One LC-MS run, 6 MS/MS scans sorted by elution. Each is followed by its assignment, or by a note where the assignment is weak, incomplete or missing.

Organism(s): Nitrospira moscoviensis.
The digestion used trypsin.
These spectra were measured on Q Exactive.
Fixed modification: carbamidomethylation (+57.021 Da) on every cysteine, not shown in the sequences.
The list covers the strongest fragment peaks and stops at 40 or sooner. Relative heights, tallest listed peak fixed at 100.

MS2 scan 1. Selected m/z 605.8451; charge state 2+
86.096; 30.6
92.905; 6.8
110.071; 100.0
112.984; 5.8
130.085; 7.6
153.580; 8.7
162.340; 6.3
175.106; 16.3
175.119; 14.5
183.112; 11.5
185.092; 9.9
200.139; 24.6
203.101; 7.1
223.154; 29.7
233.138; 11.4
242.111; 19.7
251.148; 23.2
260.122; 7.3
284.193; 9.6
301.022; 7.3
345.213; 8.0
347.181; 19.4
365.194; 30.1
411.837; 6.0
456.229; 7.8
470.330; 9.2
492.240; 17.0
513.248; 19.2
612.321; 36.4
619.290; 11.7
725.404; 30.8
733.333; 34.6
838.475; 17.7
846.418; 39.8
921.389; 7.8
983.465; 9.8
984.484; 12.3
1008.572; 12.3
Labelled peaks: H immonium at 110.07, y6 at 612.32, y7 at 725.40, L/I immonium at 86.10, b3-H2O at 242.11, y5 at 513.25, y8 at 838.48, a2 at 175.11, y1 at 175.12, y10 at 1008.57, b2-H2O at 185.09, internal-GLL at 284.19, y4 at 456.23, b3 at 260.12, b2 at 203.10
Best hit: TTGLLIVGHGSR (very high)
Error: -6.0 ppm
Matched intensity: 49%
Stretches of unproven order: H9-S11

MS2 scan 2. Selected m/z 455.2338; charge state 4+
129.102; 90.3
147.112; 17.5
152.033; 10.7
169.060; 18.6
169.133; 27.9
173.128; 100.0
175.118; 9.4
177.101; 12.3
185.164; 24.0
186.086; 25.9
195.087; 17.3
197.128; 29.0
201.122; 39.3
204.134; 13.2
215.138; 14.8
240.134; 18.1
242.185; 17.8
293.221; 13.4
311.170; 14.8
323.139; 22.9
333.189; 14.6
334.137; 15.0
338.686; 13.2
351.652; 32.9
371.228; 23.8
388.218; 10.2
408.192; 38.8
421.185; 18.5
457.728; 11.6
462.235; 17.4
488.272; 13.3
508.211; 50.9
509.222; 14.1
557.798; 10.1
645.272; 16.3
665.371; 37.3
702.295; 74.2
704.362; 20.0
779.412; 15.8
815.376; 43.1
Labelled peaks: y1-H2O at 129.10, y7 at 702.30, y5 at 508.21, y8 at 815.38, y8 2+ at 408.19, y7 2+ at 351.65, b3 at 371.23, y6 2+ at 323.14, b6 at 704.36, y4 at 421.19, y1 at 147.11, internal-KGEF at 462.24, y6 at 645.27, internal-GEF at 334.14, a2 at 215.14, y2 at 204.13, y9 2+ at 457.73
Best hit: IEKGEFVTVIGHSGCGK (very high)
Error: -4.4 ppm
Matched intensity: 51%
Stretches of unproven order: I1-K3, G4-F6, V7-T8, G14-C15

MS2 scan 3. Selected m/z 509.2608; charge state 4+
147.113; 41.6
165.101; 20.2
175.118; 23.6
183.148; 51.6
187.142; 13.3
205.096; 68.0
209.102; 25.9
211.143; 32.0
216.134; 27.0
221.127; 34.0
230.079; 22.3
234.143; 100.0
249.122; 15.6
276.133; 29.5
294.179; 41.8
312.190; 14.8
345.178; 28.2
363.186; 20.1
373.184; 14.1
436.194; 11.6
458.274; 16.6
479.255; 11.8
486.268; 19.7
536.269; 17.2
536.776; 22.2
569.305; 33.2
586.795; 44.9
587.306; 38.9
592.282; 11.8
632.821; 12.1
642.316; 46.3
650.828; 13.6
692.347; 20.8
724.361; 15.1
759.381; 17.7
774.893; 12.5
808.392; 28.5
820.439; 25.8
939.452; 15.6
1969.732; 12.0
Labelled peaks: y2 at 234.14, b2 at 205.10, internal-PL-CO at 183.15, y12-NH3 2+ at 642.32, y11 2+ at 586.80, internal-PLT-H2O at 294.18, y1 at 147.11, internal-TF-CO at 221.13, b6-H2O at 569.31, internal-PL at 211.14, b3 at 276.13, y3-H2O at 345.18, y2-H2O at 216.13, y7 at 820.44, y6 at 692.35, y3 at 363.19, b5 at 486.27, y10 2+ at 536.27, a5 at 458.27, internal-TF at 249.12, y13 2+ at 724.36, internal-PLT at 312.19, b4 at 373.18, y12 2+ at 650.83, y14 2+ at 774.89, y8 2+ at 479.26
Best hit: FGAPLTFQTGGHKETVESK (very high)
Error: -3.8 ppm
Matched intensity: 74%
Stretches of unproven order: F1-G2, E14-V16

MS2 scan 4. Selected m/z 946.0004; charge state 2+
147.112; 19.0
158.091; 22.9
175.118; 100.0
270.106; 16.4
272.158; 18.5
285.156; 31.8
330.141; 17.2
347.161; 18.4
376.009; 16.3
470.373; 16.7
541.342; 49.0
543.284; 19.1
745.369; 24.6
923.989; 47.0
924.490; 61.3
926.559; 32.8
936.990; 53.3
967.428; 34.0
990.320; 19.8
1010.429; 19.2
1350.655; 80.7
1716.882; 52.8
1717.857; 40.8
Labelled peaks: y1 at 175.12, y13 at 1350.66, parent-H2O 2+ at 936.99, b17 at 1716.88, b5 at 541.34, y14-NH3 2+ at 745.37, y1-NH3 at 158.09, b3 at 272.16, y3 at 347.16, y3-NH3 at 330.14
Best hit: TGLLRPATSNYGLSLGDR (low)

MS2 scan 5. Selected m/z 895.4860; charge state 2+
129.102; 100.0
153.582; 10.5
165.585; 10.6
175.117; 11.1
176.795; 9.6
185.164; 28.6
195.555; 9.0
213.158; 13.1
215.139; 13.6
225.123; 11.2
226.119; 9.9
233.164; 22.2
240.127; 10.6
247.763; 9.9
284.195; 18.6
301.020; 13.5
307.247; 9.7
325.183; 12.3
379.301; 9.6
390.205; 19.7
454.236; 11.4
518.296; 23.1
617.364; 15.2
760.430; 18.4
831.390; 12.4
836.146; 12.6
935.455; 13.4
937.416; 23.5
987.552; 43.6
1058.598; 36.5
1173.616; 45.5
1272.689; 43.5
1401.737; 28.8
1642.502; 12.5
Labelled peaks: y12 at 1173.62, y10 at 987.55, y13 at 1272.69, y11 at 1058.60, y14 at 1401.74, internal-VL-CO at 185.16, b4 at 518.30, a2 at 233.16, internal-AVL at 284.20, y7 at 760.43, b5 at 617.36, internal-VL at 213.16, y1 at 175.12
Best hit: FLKEVDAGAVLVNASTR (high)
Error: -8.9 ppm
Matched intensity: 50%
Stretches of unproven order: F1-K3, G8-V10, L11-T16

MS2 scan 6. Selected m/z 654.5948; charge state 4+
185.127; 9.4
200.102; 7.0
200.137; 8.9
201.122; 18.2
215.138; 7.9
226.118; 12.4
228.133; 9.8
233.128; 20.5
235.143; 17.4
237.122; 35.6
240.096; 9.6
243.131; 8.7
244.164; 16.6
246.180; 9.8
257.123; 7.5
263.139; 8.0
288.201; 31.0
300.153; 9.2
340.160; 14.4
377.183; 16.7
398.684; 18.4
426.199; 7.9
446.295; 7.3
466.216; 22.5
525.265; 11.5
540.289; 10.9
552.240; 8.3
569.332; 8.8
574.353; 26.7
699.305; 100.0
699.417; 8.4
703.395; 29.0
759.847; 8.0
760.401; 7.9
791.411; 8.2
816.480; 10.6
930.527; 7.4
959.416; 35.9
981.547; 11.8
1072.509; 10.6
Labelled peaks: y7 at 703.40, y6 at 574.35, a2 at 235.14, b3 at 377.18, y8 at 816.48, y2 at 246.18, internal-ADL at 300.15, b2 at 263.14, y4-NH3 2+ at 215.14, b8 at 760.40, y9 at 930.53, y4 at 446.30, internal-AGA at 200.10
Best hit: YVNLAGAALQQADLEGANLEGASLVK (high)
Error: -3.9 ppm
Matched intensity: 26%
Stretches of unproven order: Y1-V2, L4-A8, L9-A17, G21-A22, S23-L24, V25-K26